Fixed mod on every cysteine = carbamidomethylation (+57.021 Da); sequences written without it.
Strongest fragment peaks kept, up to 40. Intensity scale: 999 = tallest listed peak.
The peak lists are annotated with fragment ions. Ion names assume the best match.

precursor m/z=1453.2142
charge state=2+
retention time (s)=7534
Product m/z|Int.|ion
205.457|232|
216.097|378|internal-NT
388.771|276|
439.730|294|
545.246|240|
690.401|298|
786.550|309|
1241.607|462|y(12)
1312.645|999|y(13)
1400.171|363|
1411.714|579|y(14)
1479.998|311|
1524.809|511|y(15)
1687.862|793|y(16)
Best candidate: LASNTDSANTDKYLVATTSSSGQAYIAR
Reliability: low

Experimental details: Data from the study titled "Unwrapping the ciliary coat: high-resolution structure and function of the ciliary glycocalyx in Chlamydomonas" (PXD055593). Sample species: Chlamydomonas reinhardtii. Sample conditions: strain: M32; genotype: wild type; material: isolated cilia. Enzyme: trypsin. The peptide ions were fragmented by HCD; the mass spectrometer was Q Exactive HF.